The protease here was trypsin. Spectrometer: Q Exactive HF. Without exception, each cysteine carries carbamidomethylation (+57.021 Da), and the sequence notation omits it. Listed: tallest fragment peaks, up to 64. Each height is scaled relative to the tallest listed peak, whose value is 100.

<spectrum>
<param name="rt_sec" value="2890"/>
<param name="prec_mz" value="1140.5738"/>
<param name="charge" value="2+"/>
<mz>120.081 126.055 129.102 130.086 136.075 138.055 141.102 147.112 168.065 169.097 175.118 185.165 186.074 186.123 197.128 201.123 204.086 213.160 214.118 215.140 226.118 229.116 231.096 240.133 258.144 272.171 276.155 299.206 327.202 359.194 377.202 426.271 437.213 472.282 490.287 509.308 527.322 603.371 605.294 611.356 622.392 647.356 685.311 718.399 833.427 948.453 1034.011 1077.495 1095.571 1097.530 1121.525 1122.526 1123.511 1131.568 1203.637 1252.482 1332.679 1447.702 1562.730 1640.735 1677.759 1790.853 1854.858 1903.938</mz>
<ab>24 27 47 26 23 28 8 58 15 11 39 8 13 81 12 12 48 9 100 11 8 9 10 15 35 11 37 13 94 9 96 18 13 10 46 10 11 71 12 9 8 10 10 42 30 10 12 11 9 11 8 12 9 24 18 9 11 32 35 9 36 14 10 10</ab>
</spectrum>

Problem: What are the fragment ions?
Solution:
147.11,y1 +K
276.16,y2 +E
377.20,y3 +T
490.29,y4 +L
603.37,y5 +L
718.40,y6 +N[+0.9840]
833.43,y7 +N[+0.9840]
948.45,y8 +D
1077.50,y9 +E
1640.74,y13
1854.86,y15 +TL
1034.01,y17^2+ +LV
214.12,b2 +NV
327.20,b3 +L
426.27,b4 +V
527.32,b5 +T
1203.64,b10
1332.68,b11 +E
1447.70,b12 +D
1562.73,b13 +N[+0.9840]
1677.76,b14 +N[+0.9840]
1790.85,b15 +L
1903.94,b16 +L
129.10,y1-18
130.09,y1-17
258.14,y2-18
359.19,y3-18
472.28,y4-18
509.31,b5-18
622.39,b6-18
186.12,a2
299.21,a3
1131.57,prec-18^2+
185.17,int VL-28
197.13,int TL-18
201.12,int VT
213.16,int VL
215.14,int TL
229.12,int N[+0.9840]L
231.10,int TE
136.08,imm(Y)

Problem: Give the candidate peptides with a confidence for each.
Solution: NVLVTLYERDEDN[+0.9840]N[+0.9840]LLTEK [90%]

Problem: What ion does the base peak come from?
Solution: m/z: 214.118 | Ion: b2 | Description: the first 2 residues (NV), charge 1+

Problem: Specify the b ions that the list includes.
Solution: b2, b3, b4, b5, b10, b11, b12, b13, b14, b15 and b16.

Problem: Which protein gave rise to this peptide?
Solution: SPARC (SPARC, P09486), residues 173 to 191.